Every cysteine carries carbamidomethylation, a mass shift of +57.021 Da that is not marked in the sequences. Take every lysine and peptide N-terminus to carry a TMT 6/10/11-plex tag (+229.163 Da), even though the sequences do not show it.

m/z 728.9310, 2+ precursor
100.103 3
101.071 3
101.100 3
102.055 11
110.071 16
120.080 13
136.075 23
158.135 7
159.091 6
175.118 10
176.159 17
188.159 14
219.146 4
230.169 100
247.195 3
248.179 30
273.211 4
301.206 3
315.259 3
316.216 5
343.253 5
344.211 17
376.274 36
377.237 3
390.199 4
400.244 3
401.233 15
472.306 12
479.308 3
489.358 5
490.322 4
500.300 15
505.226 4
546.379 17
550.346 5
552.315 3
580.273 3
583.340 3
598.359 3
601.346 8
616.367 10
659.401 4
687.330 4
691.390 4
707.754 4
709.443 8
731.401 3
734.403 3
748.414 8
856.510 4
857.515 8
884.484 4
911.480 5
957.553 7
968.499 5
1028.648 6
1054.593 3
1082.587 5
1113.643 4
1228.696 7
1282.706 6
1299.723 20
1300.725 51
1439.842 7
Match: NGVTFYGLK
Probability: 99%
Modified residues: only the fixed ones
Chemical formula: C63[13C]8H111N13[15N]2O17
Precursor error: -1.2 ppm
Share of listed intensity explained: 49%
From protein: Uncharacterized protein (NEMVEDRAFT_v1g160405, A7RM62)
Protein positions: 305-313
Taxon: Nematostella vectensis
Measured neutral mass: 1455.847 Da
Identified fragments: 120.080: immonium F, 136.075: immonium Y, 230.169: tag ion, 316.216: a1+, 344.211: b1+, 376.274: y1+, 401.233: b2+, 472.306: a3+, 489.358: y2+, 500.300: b3+, 546.379: y3+, 583.340: b4-H2O+, 601.346: b4+, 709.443: y4+, 748.414: b5+, 856.510: y5+, 911.480: b6+, 957.553: y6+, 968.499: b7+, 1113.643: y8+

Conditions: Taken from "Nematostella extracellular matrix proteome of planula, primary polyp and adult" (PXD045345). The material is from Nematostella vectensis. Protease for the digest: trypsin. For these measurements the instrument was Q Exactive.